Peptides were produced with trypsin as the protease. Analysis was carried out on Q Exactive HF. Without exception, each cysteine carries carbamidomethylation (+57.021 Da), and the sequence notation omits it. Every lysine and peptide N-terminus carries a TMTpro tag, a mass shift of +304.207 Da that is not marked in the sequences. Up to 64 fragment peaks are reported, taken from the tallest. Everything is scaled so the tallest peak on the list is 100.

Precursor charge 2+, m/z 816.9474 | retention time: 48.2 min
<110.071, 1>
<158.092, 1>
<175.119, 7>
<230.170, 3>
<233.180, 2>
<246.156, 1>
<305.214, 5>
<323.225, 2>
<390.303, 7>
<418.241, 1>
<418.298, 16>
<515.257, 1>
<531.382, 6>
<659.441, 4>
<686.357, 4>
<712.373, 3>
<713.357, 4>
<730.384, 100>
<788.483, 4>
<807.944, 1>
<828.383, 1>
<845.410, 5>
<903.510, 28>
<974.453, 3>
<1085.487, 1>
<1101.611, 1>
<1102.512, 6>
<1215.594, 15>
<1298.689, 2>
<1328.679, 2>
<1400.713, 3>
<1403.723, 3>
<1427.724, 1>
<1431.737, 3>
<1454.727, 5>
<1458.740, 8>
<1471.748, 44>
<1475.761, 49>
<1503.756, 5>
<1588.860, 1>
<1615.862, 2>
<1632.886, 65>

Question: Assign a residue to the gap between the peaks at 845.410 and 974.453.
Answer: Here the gap is 129.043, a match for glutamate (E) with its residue mass of 129.043.

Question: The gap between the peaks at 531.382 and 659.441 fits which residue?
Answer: The spacing comes out at 128.059. That corresponds to glutamine (Q), residue mass 128.059.

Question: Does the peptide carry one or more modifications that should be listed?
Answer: None to report.

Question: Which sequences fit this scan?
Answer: ILQEDPTNTAAR (prob. 99%)

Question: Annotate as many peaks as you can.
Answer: y1-NH3 (158.092), y1 (175.119), y2 (246.156), intact tag (305.214), a1 (390.303), y4 (418.241), b1 (418.298), y5-NH3 (515.257), b2 (531.382), b3 (659.441), y7-H2O (712.373), y7-NH3 (713.357), y7 (730.384), b4 (788.483), precursor-H2O++ (807.944), y8-NH3 (828.383), y8 (845.410), b5 (903.510), y9 (974.453), y10-NH3 (1085.487), b7 (1101.611), y10 (1102.512), y11 (1215.594), b9-H2O (1298.689), precursor (1632.886)

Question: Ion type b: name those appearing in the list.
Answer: b1, b2, b3, b4, b5 and b7.

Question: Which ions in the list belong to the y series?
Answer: y1, y2, y4, y7, y8, y9, y10 and y11.